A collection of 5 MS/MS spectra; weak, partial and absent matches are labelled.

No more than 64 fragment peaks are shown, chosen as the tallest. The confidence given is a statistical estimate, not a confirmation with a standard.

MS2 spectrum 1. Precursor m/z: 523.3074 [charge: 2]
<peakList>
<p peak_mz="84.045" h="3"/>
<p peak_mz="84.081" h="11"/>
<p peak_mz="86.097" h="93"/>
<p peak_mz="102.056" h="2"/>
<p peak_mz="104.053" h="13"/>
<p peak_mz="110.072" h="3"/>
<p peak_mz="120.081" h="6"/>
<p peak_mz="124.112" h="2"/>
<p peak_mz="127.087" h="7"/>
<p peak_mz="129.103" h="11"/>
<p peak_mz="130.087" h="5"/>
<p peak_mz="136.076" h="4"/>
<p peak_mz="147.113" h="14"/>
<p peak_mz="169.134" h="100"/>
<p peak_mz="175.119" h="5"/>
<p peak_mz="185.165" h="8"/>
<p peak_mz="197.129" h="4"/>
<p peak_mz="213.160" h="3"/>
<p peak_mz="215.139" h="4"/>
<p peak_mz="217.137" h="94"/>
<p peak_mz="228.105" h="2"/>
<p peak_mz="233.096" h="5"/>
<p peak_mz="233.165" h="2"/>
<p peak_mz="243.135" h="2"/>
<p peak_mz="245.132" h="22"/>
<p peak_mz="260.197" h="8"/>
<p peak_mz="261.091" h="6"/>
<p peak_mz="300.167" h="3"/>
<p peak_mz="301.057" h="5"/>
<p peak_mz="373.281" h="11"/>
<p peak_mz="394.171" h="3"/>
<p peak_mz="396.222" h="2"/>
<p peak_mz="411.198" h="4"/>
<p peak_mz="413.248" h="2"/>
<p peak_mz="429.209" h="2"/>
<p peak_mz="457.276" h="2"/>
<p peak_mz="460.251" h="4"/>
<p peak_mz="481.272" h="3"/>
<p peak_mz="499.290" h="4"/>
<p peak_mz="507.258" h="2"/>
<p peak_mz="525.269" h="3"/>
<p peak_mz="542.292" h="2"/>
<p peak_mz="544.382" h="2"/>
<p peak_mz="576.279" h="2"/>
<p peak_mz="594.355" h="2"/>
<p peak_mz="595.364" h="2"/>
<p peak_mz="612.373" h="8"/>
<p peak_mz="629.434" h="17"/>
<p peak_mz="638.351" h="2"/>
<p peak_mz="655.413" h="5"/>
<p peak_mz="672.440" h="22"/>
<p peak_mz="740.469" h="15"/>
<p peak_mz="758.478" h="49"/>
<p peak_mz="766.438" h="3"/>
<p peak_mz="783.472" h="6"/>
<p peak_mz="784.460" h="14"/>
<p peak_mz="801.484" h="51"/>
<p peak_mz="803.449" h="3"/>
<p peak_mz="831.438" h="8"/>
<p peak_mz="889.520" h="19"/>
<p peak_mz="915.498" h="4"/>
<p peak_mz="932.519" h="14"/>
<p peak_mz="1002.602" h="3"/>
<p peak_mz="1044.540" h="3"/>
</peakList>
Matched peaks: a2+ 217.14, imm(L/I) 86.10, y7+ 801.48, y6+ 672.44, b2+ 245.13, y8+ 932.52, y1+ 147.11, y7-NH3+ 784.46, imm(M) 104.05, y1-H2O+ 129.10, y3+ 373.28, imm(K-NH3) 84.08, y2+ 260.20, y7-H2O+ 783.47, int ME 261.09, y1-NH3+ 130.09, y6-NH3+ 655.41, int ME-CO 233.10, y8-NH3+ 915.50, int GAK(carb) 300.17, imm(E-H2O) 84.05, imm(E) 102.06, y4+ 544.38, int GAK(carb)L 413.25, int EGAK(carb) 429.21
Rank 1: LMEGAK(carb)LLK
How sure: probable, 90%

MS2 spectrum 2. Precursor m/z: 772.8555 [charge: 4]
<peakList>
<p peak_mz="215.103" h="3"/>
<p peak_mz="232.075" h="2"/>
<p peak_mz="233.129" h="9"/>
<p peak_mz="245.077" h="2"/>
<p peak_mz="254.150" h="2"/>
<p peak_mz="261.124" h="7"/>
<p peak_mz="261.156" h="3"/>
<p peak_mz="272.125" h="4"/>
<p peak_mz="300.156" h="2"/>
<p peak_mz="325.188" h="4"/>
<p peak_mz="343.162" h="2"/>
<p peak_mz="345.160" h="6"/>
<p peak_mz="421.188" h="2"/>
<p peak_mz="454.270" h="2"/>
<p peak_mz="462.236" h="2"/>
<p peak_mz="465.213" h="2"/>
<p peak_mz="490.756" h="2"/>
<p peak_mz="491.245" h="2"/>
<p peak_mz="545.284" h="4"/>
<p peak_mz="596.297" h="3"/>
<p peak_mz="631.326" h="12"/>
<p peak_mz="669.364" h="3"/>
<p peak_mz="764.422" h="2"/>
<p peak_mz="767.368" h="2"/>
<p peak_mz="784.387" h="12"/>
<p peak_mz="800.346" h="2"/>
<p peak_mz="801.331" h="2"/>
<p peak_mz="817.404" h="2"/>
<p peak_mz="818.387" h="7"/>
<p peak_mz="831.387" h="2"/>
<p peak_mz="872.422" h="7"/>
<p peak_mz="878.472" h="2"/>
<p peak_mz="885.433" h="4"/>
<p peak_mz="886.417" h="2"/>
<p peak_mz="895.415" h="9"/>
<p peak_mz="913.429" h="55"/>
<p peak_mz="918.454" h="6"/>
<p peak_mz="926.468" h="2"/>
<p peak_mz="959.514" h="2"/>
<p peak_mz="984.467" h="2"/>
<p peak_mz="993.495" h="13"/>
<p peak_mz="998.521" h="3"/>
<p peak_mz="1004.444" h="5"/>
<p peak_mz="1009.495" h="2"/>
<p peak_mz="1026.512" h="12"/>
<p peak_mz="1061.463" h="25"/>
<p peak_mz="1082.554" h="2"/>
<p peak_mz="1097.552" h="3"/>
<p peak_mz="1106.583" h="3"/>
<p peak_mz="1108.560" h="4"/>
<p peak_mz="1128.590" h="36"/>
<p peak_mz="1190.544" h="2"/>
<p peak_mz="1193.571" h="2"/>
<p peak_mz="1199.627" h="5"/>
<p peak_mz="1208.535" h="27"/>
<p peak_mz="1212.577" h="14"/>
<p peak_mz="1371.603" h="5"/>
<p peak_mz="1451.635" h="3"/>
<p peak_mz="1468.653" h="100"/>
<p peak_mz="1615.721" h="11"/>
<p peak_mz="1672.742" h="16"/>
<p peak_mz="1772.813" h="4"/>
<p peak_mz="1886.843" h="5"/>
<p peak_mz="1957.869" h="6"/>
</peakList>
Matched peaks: no ion series assigned
Rank 1: no reliable match

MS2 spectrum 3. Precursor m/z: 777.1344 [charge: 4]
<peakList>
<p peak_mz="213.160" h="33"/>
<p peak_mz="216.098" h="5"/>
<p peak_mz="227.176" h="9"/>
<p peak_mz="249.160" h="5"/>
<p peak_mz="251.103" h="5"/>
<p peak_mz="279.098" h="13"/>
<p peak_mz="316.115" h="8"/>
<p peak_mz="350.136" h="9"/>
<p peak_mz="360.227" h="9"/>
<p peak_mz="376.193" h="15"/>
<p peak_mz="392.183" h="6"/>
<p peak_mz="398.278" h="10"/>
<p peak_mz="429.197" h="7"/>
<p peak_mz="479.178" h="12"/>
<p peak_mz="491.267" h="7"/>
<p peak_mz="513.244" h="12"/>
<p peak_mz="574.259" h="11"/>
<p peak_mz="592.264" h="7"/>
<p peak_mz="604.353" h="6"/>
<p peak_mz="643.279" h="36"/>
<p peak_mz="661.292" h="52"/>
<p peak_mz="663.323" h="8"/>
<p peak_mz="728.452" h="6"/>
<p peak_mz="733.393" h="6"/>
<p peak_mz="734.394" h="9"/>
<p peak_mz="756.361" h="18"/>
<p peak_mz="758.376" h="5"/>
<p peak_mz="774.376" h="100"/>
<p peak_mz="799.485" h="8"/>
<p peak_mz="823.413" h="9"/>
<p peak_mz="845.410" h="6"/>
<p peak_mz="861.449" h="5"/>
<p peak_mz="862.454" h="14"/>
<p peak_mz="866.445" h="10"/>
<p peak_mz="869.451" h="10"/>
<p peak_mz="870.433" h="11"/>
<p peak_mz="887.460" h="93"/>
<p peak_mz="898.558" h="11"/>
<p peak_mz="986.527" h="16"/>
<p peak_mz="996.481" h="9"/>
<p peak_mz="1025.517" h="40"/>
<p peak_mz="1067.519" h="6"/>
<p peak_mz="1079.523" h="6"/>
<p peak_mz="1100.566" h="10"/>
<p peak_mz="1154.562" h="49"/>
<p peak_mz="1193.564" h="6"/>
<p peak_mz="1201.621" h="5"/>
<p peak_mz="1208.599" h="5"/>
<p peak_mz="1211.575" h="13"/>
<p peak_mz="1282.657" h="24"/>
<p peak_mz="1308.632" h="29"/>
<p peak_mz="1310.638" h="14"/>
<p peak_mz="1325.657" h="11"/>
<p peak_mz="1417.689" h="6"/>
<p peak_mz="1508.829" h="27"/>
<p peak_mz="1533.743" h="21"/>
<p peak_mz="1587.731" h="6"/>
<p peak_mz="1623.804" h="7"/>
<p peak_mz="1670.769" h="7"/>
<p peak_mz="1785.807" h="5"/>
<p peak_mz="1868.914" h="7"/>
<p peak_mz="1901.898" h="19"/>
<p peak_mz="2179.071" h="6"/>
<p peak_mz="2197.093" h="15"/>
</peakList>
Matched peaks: no ion series assigned
Rank 1: unknown

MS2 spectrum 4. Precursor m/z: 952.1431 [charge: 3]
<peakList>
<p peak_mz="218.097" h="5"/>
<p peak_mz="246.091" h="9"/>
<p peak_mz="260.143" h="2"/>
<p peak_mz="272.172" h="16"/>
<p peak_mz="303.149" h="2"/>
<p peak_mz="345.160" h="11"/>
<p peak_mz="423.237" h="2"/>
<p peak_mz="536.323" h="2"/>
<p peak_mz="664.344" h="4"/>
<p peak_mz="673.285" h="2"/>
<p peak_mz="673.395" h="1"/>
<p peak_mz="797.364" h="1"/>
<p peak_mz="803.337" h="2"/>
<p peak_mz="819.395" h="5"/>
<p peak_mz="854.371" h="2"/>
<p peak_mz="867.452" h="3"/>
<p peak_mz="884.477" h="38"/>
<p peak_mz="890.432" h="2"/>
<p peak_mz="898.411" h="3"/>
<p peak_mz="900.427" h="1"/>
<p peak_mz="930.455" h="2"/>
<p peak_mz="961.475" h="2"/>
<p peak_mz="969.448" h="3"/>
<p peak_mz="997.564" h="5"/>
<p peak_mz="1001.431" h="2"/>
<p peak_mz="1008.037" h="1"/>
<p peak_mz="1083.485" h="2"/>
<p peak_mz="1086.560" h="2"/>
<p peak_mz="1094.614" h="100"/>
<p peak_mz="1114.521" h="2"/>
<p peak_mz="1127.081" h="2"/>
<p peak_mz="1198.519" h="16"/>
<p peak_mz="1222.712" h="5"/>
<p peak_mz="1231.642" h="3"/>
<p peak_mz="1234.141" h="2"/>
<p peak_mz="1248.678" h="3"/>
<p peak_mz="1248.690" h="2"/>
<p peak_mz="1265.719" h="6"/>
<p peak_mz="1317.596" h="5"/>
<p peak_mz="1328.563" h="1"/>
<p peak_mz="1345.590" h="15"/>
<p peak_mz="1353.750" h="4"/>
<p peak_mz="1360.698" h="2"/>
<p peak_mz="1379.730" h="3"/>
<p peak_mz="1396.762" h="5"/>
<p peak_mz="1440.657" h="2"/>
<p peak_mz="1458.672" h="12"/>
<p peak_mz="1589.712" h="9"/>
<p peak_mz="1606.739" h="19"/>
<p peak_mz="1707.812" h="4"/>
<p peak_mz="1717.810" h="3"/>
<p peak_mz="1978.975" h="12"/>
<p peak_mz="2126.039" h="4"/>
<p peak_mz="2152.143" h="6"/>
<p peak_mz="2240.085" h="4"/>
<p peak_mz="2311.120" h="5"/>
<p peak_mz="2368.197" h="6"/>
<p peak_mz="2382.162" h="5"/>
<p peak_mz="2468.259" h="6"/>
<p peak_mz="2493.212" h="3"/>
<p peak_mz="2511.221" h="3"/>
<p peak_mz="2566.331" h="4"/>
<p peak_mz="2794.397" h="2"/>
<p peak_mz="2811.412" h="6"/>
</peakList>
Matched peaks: y9+ 1094.61, y7+ 884.48, b11+ 1198.52, b12+ 1345.59, b13+ 1458.67, b3+ 345.16, b14+ 1589.71, b2+ 246.09, y10+ 1265.72, a2+ 218.10, y11+ 1396.76, y8+ 997.56, a12+ 1317.60, b9+ 969.45, b8+ 898.41, y11-NH3+ 1379.73, y7-NH3+ 867.45, b13-H2O+ 1440.66, y10-NH3+ 1248.69, y3+ 423.24, b10+ 1083.49, int MK(carb) 303.15, y4+ 536.32, b12-NH3+ 1328.56, b7+ 797.36
Rank 1: NMVVDTHTANDFIMK(carb)PLPNHLFTR
How sure: probable, 90%

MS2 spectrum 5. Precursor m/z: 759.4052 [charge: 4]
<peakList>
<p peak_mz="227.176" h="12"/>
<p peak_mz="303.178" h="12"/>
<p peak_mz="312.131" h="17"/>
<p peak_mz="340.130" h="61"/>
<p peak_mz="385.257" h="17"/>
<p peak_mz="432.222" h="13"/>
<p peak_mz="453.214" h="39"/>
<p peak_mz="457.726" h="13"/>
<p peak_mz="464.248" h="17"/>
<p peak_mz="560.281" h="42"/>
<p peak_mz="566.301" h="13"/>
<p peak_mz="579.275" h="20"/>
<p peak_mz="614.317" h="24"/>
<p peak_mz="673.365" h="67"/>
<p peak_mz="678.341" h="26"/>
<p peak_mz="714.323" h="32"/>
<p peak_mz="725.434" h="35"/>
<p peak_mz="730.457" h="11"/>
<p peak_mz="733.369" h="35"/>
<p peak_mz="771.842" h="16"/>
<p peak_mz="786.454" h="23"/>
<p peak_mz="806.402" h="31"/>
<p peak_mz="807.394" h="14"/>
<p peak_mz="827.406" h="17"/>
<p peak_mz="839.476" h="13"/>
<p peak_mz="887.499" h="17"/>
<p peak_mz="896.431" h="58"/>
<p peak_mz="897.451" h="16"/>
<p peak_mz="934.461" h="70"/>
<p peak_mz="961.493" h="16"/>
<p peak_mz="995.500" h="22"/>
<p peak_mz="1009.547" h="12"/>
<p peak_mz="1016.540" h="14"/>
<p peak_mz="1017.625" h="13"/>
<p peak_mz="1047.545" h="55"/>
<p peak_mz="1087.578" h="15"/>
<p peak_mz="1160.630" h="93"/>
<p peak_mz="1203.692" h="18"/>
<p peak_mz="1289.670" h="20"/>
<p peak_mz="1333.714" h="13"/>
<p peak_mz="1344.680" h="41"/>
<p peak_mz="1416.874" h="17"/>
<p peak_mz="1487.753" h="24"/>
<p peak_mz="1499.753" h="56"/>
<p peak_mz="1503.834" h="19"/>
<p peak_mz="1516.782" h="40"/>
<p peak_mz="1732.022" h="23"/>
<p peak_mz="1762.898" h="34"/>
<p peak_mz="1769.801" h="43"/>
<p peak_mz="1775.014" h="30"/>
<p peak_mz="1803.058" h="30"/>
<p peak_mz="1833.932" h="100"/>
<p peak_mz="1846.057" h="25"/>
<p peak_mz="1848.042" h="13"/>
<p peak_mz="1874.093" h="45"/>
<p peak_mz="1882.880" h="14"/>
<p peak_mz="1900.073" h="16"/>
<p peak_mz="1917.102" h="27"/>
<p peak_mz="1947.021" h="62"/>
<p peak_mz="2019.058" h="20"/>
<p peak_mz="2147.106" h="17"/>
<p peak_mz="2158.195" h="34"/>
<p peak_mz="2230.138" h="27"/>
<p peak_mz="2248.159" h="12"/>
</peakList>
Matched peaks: b18+ 1833.93, y5+ 673.37, b19+ 1947.02, y4+ 560.28, b17+ 1762.90, b22-H2O+ 2230.14, b6+ 614.32, y6+ 786.45, b21+ 2147.11, y7+ 887.50, y9+ 1087.58, y8+ 1016.54, y3+ 432.22, b22+ 2248.16, y2+ 303.18
Rank 1: ADEGKLPLALDSRPPSDALAETLLQEQR via the M+1 peak
How sure: probable, 90%

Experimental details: The sample material stems from Enterobacter cloacae. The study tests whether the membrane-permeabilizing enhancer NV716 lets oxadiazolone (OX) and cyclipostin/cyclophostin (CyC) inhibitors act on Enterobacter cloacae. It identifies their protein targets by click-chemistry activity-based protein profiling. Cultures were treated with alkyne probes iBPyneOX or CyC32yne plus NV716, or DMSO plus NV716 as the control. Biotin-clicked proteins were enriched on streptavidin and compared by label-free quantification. The proteins were cleaved with trypsin. Recorded on Q Exactive Plus. Where isotope peaks gave a fragment's charge, it was converted to its singly charged m/z.